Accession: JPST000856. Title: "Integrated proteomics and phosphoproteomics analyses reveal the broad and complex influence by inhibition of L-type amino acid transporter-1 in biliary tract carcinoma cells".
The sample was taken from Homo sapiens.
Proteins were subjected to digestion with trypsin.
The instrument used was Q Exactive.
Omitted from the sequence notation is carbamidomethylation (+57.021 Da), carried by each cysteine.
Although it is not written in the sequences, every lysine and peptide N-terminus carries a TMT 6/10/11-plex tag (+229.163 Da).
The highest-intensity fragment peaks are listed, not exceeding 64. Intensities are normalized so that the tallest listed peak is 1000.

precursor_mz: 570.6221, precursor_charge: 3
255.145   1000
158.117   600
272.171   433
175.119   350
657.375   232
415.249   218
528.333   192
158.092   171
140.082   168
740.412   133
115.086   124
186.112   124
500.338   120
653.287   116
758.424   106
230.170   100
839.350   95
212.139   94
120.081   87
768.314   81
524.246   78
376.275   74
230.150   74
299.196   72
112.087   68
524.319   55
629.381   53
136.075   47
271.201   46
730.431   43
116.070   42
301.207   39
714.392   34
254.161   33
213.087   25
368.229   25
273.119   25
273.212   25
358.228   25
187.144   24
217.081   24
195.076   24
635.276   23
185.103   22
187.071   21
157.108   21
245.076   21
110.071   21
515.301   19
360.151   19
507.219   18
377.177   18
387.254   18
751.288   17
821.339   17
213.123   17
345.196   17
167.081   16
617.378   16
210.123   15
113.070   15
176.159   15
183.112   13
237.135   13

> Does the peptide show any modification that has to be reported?
Yes, this peptide carries deamidation on N9.

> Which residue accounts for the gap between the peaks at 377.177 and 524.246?
Here the gap is 147.069, a match for phenylalanine (F) with its residue mass of 147.068.

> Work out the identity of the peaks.
- 175.119: y1
- 377.177: y3
- 524.246: y4
- 653.287: y5
- 768.314: y6
- 839.350: y7
- 301.207: b1
- 358.228: b2
- 415.249: b3
- 528.333: b4
- 657.375: b5
- 758.424: b6
- 157.108: y1-H2O
- 158.092: y1-NH3
- 273.119: y2-NH3
- 360.151: y3-NH3
- 507.219: y4-NH3
- 635.276: y5-H2O
- 751.288: y6-NH3
- 821.339: y7-H2O
- 740.412: b6-H2O
- 273.212: a1
- 387.254: a3
- 500.338: a4
- 629.381: a5
- 730.431: a6
- 112.087: imm R-NH3
- 120.081: imm F
- 230.170: tag ion

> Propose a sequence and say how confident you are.
AGGIETIAN(deam)EFSDR (99%)

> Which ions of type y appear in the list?
y1, y3, y4, y5, y6 and y7.